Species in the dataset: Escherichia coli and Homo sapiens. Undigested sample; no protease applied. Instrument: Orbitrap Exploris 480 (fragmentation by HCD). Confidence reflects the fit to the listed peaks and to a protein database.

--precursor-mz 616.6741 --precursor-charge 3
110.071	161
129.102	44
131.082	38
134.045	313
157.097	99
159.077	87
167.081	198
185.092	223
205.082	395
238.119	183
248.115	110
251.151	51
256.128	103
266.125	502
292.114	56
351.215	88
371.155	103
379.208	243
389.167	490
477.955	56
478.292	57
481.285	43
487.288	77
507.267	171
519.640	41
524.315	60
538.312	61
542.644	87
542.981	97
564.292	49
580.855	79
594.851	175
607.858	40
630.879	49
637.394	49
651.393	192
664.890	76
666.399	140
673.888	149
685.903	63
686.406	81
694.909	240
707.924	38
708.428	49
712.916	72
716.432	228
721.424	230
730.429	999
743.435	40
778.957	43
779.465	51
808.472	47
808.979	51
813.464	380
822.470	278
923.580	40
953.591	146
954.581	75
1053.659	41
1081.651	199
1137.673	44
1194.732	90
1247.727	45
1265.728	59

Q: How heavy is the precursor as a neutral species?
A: Subtract 1.00728 from the m/z and multiply the result by 3: 1847.000 Da.

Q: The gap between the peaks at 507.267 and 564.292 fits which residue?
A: Spacing 57.025 -> glycine (G), residue mass 57.021.

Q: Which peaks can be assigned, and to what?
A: 110.071 H immonium, 131.082 internal-SA-28, 134.045 y1, 157.097 internal-PS-28, 159.077 internal-SA, 167.081 internal-PS-18, 185.092 internal-PS, 205.082 y2, 238.119 internal-SAP-18, 248.115 b3-18, 251.151 internal-HL, 256.128 internal-SAP, 266.125 b3, 292.114 y3, 351.215 a4, 371.155 y4-18, 379.208 b4, 389.167 y4, 507.267 b5, 538.312 b11^2, 564.292 b6, 594.851 b12^2, 651.393 b13^2, 685.903 b14-18^2, 686.406 b14-18^2 13C, 694.909 b14^2, 721.424 b15-18^2, 730.429 b15^2, 778.957 b16^2, 779.465 b16^2 13C, 813.464 b17-18^2, 822.470 b17^2

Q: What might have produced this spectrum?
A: GAHLQGGAKRVIISAPSAD
Certainty: 0.99